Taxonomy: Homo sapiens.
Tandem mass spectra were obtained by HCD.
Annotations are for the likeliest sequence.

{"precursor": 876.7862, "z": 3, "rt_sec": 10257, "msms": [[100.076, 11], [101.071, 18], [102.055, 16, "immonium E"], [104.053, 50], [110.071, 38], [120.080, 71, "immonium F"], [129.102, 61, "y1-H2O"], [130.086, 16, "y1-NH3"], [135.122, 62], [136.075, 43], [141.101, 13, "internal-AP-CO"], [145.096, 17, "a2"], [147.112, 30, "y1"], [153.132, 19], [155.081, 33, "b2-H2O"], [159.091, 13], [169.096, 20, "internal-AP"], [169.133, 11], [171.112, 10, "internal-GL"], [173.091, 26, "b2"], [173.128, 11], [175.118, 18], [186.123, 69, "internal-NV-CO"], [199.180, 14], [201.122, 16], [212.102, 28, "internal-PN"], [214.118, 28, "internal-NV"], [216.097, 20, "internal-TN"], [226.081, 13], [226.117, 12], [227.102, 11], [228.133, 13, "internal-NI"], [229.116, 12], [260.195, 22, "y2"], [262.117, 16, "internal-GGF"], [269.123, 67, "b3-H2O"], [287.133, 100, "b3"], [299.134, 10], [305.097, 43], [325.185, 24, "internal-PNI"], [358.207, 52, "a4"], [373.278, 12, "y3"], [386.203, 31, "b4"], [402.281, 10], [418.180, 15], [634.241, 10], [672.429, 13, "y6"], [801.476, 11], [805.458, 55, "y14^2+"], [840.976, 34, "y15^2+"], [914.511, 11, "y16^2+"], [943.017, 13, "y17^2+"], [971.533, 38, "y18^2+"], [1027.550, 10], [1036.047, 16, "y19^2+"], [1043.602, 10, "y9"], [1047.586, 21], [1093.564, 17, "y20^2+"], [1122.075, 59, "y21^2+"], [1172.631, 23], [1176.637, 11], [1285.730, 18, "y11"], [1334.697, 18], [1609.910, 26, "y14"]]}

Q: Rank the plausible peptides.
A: ATNVGDEGGFAPNILENKEGLELLK (confidence 99%)

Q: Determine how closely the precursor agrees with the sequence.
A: The error is -2.8 ppm, given a calculated m/z of 876.7887.